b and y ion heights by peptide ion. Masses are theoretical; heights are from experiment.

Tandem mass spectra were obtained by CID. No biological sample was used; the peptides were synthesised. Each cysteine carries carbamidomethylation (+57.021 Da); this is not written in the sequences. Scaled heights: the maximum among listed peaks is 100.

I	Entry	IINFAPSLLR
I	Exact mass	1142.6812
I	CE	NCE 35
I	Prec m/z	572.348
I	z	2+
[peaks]
175.119(1) [y1]
227.175(16) [b2]
288.203(2) [y2]
293.190(1) [y5^2]
341.218(13) [b3]
401.287(2) [y3]
402.242(1) [y7^2]
459.264(19) [y8^2]
488.287(22) [b4]
488.319(22) [y4]
515.806(8) [y9^2]
559.324(62) [b5]
585.372(100) [y5]
656.377(47) [b6]
656.409(47) [y6]
803.477(23) [y7]
856.493(1) [b8]
917.520(73) [y8]
969.577(3) [b9]
1030.604(1) [y9]
$$$$

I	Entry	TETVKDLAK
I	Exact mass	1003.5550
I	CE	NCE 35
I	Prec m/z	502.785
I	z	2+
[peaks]
147.113(4) [y1]
218.150(5) [y2]
223.634(1) [y4^2]
231.098(31) [b2]
331.234(50) [y3]
332.145(16) [b3]
337.671(1) [b6^2]
387.740(66) [y7^2]
394.213(1) [b7^2]
431.214(4) [b4]
446.261(14) [y4]
452.261(10) [y8^2]
559.309(2) [b5]
574.356(30) [y5]
673.424(26) [y6]
674.336(58) [b6]
774.472(100) [y7]
787.420(7) [b7]
858.457(24) [b8]
903.515(2) [y8]
$$$$

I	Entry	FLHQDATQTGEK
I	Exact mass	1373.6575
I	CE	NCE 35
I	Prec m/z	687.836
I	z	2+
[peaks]
261.160(1) [b2]
276.155(1) [y2]
333.177(2) [y3]
398.219(13) [b3]
407.198(1) [b7^2]
434.225(5) [y4]
489.230(1) [y9^2]
526.277(5) [b4]
557.760(100) [y10^2]
562.283(2) [y5]
614.783(6) [b11^2]
641.304(6) [b5]
663.331(6) [y6]
712.341(3) [b6]
734.368(11) [y7]
813.389(2) [b7]
849.395(25) [y8]
941.448(3) [b8]
977.453(26) [y9]
1042.495(2) [b9]
1099.517(1) [b10]
1114.512(6) [y10]
1228.559(3) [b11]
$$$$

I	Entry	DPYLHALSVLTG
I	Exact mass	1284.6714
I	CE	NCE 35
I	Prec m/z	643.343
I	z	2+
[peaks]
213.087(1) [b2]
290.171(13) [y3]
349.169(1) [b6^2]
376.150(1) [b3]
389.239(2) [y4]
399.229(8) [y8^2]
449.227(2) [b8^2]
476.271(7) [y5]
489.234(5) [b4]
498.761(6) [b9^2]
537.303(3) [y10^2]
555.303(54) [b10^2]
589.356(4) [y6]
605.827(100) [b11^2]
626.293(33) [b5]
660.393(1) [y7]
697.330(2) [b6]
797.452(3) [y8]
810.414(14) [b7]
897.446(8) [b8]
910.536(2) [y9]
996.515(24) [b9]
1073.599(1) [y10]
1109.599(32) [b10]
$$$$

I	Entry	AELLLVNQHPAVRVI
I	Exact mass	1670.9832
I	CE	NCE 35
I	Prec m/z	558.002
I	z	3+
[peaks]
194.139(1) [y3^2]
201.087(13) [b2]
231.170(1) [y2]
279.192(1) [y5^2]
314.171(24) [b3]
327.719(3) [y6^2]
387.271(2) [y3]
396.248(4) [y7^2]
427.255(21) [b4]
460.277(6) [y8^2]
486.340(1) [y4]
509.788(2) [b9^2]
517.299(62) [y9^2]
540.339(24) [b5]
566.833(100) [y10^2]
623.375(92) [y11^2]
639.408(15) [b6]
643.367(1) [b12^2]
654.430(10) [y6]
679.917(66) [y12^2]
753.451(2) [b7]
770.952(4) [b14^2]
791.489(3) [y7]
800.980(1) [y14^2]
881.509(1) [b8]
919.547(1) [y8]
1018.568(1) [b9]
1033.590(1) [y9]
1132.659(1) [y10]
1186.658(1) [b11]
$$$$

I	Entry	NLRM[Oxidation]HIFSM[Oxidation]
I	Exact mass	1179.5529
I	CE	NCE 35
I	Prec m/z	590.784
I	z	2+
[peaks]
166.053(2) [y1]
228.134(1) [b2]
253.085(40) [y2]
266.139(1) [b4^2]
325.652(1) [y5^2]
334.668(6) [b5^2]
384.235(8) [b3]
391.211(28) [b6^2]
400.154(55) [y3]
464.745(42) [b7^2]
477.220(9) [y7^2]
508.261(53) [b8^2]
513.238(13) [y4]
531.271(7) [b4]
533.762(6) [y8^2]
650.297(6) [y5]
668.330(37) [b5]
781.414(100) [b6]
797.332(5) [y6]
928.482(42) [b7]
953.433(5) [y7]
1015.514(7) [b8]
$$$$

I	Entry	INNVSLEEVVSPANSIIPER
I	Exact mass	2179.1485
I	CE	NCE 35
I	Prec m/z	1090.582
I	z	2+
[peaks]
304.162(1) [y2]
342.177(1) [b3]
401.214(53) [y3]
441.246(3) [b4]
514.298(13) [y4]
528.278(1) [b5]
542.293(1) [y10^2]
627.382(4) [y5]
641.362(3) [b6]
705.883(1) [y13^2]
714.414(8) [y6]
770.404(5) [b7]
826.946(1) [y15^2]
828.457(7) [y7]
870.462(4) [y16^2]
899.447(11) [b8]
899.495(11) [y8]
977.018(1) [y18^2]
996.547(100) [y9]
998.515(25) [b9]
1083.579(63) [y10]
1097.584(4) [b10]
1182.648(49) [y11]
1184.616(27) [b11]
1281.668(20) [b12]
1281.716(20) [y12]
1352.706(3) [b13]
1410.759(14) [y13]
1466.749(3) [b14]
1539.801(11) [y14]
1553.781(2) [b15]
1652.885(3) [y15]
1666.865(8) [b16]
1739.917(10) [y16]
1779.949(77) [b17]
1838.986(1) [y17]
1877.001(1) [b18]
$$$$

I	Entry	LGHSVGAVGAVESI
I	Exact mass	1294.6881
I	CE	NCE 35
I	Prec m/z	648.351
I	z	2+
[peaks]
219.134(17) [y2]
308.172(2) [b3]
348.177(20) [y3]
361.203(1) [b8^2]
395.204(4) [b4]
425.233(11) [b10^2]
447.245(12) [y4]
474.767(14) [b11^2]
494.272(14) [b5]
518.282(7) [y5]
539.288(62) [b12^2]
551.294(6) [b6]
563.299(5) [y12^2]
575.304(35) [y6]
582.804(71) [b13^2]
591.809(27) [y13^2]
622.331(32) [b7]
674.372(22) [y7]
721.399(73) [b8]
745.409(3) [y8]
778.421(13) [b9]
802.430(13) [y9]
849.458(61) [b10]
901.499(4) [y10]
948.526(100) [b11]
988.531(4) [y11]
1077.569(54) [b12]
1125.590(1) [y12]
1164.601(3) [b13]
1182.611(1) [y13]
$$$$

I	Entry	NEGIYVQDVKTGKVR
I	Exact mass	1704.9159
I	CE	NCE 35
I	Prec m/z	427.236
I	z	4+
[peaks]
134.766(1) [y3^3]
137.597(1) [y2^2]
153.773(1) [y4^3]
175.119(8) [y1]
187.455(2) [y5^3]
201.645(1) [y3^2]
230.154(1) [y6^3]
230.156(1) [y4^2]
244.093(43) [b2]
263.176(12) [y7^3]
274.187(3) [y2]
280.679(2) [y5^2]
301.114(9) [b3]
344.205(24) [y9^3]
344.727(24) [y6^2]
377.228(80) [y10^3]
394.261(37) [y7^2]
402.282(13) [y3]
414.198(27) [b4]
431.582(32) [y11^3]
451.775(76) [y8^2]
459.304(4) [y4]
469.277(38) [y12^3]
511.275(7) [b14^3]
515.804(100) [y9^2]
531.298(35) [y14^3]
560.352(13) [y5]
565.338(34) [y10^2]
573.793(2) [b10^2]
577.262(18) [b5]
624.317(1) [b11^2]
646.870(87) [y11^2]
676.330(5) [b6]
688.446(2) [y6]
703.412(1) [y12^2]
766.409(1) [b14^2]
787.515(2) [y7]
804.389(1) [b7]
902.542(1) [y8]
919.416(1) [b8]
1018.484(1) [b9]
$$$$

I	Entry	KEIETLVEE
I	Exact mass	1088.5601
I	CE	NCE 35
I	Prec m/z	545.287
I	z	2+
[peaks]
258.145(1) [b2]
277.103(24) [y2]
357.705(2) [b6^2]
371.229(7) [b3]
376.171(12) [y3]
407.239(4) [b7^2]
471.761(13) [b8^2]
489.255(10) [y4]
500.271(11) [b4]
590.303(10) [y5]
601.319(11) [b5]
714.403(23) [b6]
719.346(6) [y6]
813.472(100) [b7]
832.430(1) [y7]
942.514(52) [b8]
961.472(2) [y8]
$$$$

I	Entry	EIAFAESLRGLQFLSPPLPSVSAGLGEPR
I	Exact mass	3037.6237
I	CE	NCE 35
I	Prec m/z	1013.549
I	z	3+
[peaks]
286.164(1) [y5^2]
314.171(1) [b3]
314.674(1) [y6^2]
350.193(1) [y7^2]
401.214(1) [y3]
443.243(1) [y9^2]
458.236(3) [y4]
461.239(1) [b4]
509.272(1) [b9^2]
532.277(1) [b5]
535.285(4) [y11^2]
571.320(1) [y5]
594.325(1) [b11^2]
628.341(2) [y6]
640.354(1) [y13^2]
658.354(2) [b12^2]
661.319(2) [b6]
688.880(100) [y14^2]
699.378(1) [y7]
732.396(26) [y15^2]
748.351(1) [b7]
786.410(7) [y8]
788.430(7) [b14^2]
788.938(7) [y16^2]
831.946(15) [b15^2]
861.435(2) [b8]
862.473(9) [y17^2]
880.473(3) [b16^2]
885.479(3) [y9]
926.502(4) [y18^2]
972.511(5) [y10]
983.044(2) [y19^2]
985.541(15) [b18^2]
1017.536(2) [b9]
1034.067(1) [b19^2]
1069.564(27) [y11]
1074.558(2) [b10]
1077.583(1) [b20^2]
1089.605(2) [y21^2]
1146.147(1) [y22^2]
1170.634(3) [b22^2]
1187.642(6) [b11]
1189.663(1) [y23^2]
1234.663(1) [b24^2]
1254.184(2) [y24^2]
1279.700(8) [y13]
1289.703(3) [y25^2]
1291.205(3) [b25^2]
1315.700(8) [b12]
1376.753(33) [y14]
1384.237(3) [b27^2]
1398.756(3) [y27^2]
1432.763(1) [b28^2]
1455.298(1) [y28^2]
1462.769(3) [b13]
1463.785(15) [y15]
1575.853(13) [b14]
1576.869(3) [y16]
1662.885(35) [b15]
1723.938(1) [y17]
1759.938(1) [b16]
1851.996(1) [y18]
1970.075(1) [b18]
$$$$